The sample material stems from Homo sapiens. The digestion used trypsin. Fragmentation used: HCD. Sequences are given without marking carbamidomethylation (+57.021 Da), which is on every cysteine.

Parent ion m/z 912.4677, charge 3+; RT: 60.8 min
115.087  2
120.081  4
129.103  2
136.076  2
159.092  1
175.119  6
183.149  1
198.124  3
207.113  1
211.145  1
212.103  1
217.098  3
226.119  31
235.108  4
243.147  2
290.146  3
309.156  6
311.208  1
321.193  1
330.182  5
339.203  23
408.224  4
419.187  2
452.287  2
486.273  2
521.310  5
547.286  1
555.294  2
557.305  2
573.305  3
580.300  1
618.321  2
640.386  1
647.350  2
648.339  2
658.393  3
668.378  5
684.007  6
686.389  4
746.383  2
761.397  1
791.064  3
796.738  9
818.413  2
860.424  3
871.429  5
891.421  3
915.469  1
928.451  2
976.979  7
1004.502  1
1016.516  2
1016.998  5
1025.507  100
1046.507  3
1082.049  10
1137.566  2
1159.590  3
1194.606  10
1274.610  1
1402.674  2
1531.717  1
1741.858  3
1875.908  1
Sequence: FSLPQLPPNPLEQDLWNQAKEDR
Posterior probability: 0.99
Lower-ranked matches: n/a
PTMs: none
Precursor mass error: +3.6 ppm
Cleavages seen: 19 of 22
Protein: BBSome complex member BBS1 (BBS1, Q8NFJ9)
Protein positions: 124-146
Organism: Homo sapiens
Marked peaks: y17(2+) 1025.507; internal PQ 226.119; internal LPQ 339.203; y20(2+) 1194.606; y18(2+) 1082.049; y20(3+) 796.738; y16(2+) 976.979; internal PPN 309.156; y1 175.119; b6-H2O 668.378; y17-NH3(2+) 1016.998; b3-H2O 330.182; y14(2+) 871.429; b6 686.389; imm F 120.081; b2 235.108; y9 1159.590; y7 860.424; y8 1046.507; a6 658.393; y14 1741.858; y2 290.146; b2-H2O 217.098; b5 573.305; internal PQ-CO 198.124; y15(2+) 928.451; internal PQLPPN 647.350; y11 1402.674; internal PPNPLE 648.339; b5-H2O 555.294; internal LPQL 452.287; y19-NH3(2+) 1137.566; y5 618.321; y6 746.383; y3 419.187; y4 547.286; internal LP-CO 183.149; y10 1274.610; imm W 159.092; internal PN 212.103; internal LP 211.145; a2 207.113; y12 1531.717; y9(2+) 580.300